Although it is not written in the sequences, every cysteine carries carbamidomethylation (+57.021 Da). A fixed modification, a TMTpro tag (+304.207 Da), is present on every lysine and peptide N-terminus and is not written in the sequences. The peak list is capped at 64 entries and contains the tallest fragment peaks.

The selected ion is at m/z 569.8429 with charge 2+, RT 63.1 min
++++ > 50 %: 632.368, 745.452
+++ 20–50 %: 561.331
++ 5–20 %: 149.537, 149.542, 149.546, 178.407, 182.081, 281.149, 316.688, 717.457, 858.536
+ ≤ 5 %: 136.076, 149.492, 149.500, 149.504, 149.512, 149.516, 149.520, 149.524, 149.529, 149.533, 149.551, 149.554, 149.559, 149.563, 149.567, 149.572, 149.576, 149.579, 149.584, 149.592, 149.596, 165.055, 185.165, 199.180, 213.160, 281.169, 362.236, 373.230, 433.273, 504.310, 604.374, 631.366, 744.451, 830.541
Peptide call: GAAGALLVY (prob. 99%)
Molecular formula: C47[13C]7H88N10[15N]2O14
Monoisotopic mass: 1137.6718 Da
Intensity explained: 72%
Bonds covered: 8 of 8
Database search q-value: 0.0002
Precursor neutral mass: 1137.671 Da
Peak labels:
mz,ion
136.076,immonium Y
182.081,y1+
185.165,int. LV-CO
213.160,int. LV
281.149,y2+
362.236,b1+
433.273,b2+
504.310,b3+
561.331,b4+
604.374,a5+
632.368,b5+
717.457,a6+
745.452,b6+
830.541,a7+
858.536,b7+

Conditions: Organism: Homo sapiens. The digestion used trypsin. How were the spectra acquired? On Orbitrap Fusion Lumos, using HCD.